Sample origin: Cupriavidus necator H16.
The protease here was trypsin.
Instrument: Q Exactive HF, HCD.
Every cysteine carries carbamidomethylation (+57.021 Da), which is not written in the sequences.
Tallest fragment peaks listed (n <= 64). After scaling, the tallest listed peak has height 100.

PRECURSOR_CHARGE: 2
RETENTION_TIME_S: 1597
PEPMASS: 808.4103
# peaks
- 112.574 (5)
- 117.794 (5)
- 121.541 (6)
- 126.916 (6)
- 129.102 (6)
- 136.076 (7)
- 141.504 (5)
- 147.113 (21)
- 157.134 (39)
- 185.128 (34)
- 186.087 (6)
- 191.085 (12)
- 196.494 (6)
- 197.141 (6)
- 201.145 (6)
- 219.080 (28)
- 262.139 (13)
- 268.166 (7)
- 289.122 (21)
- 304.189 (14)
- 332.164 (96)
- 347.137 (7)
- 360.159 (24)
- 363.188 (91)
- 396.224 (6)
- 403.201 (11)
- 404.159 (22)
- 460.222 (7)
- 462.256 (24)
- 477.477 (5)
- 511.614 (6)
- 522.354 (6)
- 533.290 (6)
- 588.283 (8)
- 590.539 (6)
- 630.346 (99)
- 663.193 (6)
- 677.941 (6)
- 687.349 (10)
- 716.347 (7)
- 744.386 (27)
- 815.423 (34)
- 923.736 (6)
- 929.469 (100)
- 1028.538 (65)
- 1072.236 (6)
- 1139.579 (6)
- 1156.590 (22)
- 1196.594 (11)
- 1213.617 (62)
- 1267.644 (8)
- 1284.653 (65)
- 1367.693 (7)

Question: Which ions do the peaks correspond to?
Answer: 129.102 [y1-H2O] | 147.113 [y1] | 157.134 [a2] | 185.128 [b2] | 186.087 [int(GQ)] | 191.085 [int(M(+15.99)A-CO)] | 219.080 [int(M(+15.99)A)] | 262.139 [y2] | 268.166 [b3-CH4SO] | 332.164 [b3] | 363.188 [y3] | 396.224 [b5-CH4SO] | 403.201 [b4] | 404.159 [int(M(+15.99)AGQ)] | 460.222 [b5] | 462.256 [y4] | 533.290 [y5] | 588.283 [b6] | 630.346 [y6] | 687.349 [b7] | 716.347 [y14(2+)] | 744.386 [y7] | 815.423 [y8] | 929.469 [y9] | 1028.538 [y10] | 1139.579 [y11-NH3] | 1156.590 [y11] | 1196.594 [y12-NH3] | 1213.617 [y12] | 1284.653 [y13] | 1367.693 [y14-CH4SO]

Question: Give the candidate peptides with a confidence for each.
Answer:
- AIM(+15.99)AGQVNANPAVTDK: firm, 99%

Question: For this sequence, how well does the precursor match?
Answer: Calculated m/z: 808.4091; error: +1.5 ppm.

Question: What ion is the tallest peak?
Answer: Assignment for m/z 929.469: y9, i.e. the last 9 residues (NANPAVTDK), charge 1+.

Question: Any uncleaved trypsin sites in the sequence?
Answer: It has none.

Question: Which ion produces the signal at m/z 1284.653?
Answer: Ion: y13. m/z: 1284.653. Corresponds to the last 13 residues (AGQVNANPAVTDK), charge 1+.